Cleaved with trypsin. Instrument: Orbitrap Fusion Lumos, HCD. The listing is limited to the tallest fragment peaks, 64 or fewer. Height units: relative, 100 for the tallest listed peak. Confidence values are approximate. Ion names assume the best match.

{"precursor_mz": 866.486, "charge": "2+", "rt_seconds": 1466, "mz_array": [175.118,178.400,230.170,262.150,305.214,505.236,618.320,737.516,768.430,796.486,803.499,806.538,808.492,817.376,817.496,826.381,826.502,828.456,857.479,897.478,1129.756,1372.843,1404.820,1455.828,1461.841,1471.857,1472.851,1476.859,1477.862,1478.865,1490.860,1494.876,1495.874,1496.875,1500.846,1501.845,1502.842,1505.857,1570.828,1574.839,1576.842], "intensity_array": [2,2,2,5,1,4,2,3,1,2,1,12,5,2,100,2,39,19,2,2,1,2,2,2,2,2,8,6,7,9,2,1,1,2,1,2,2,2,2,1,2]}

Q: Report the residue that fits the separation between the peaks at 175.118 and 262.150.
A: The step is 87.032; serine (S) has residue mass 87.032 and matches it.

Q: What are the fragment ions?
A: 817.496 (precursor-H3PO4++) | 828.456 (y(7)+) | 806.538 (b(2)-H3PO4+) | 262.150 (y(2)+) | 505.236 (y(4)+) | 737.516 (b(1)+) | 618.320 (y(5)+) | 857.479 (precursor-H2O++) | 175.118 (y(1)+) | 897.478 (y(8)-H3PO4+) | 1372.843 (b(7)-H3PO4+) | 305.214 (whole tag) | 1129.756 (b(5)-H3PO4+)

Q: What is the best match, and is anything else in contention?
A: (tmtpro)-K(tmtpro)S(ph)PIINESR (0.99)

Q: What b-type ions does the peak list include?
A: b1.

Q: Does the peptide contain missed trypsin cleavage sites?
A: The missed-cleavage count is 1, with no cut after K1.

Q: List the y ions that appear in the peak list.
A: y1, y2, y4, y5 and y7.

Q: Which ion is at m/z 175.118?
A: The identity of the m/z 175.118 peak is y(1)+: the last residue (R), charge 1+.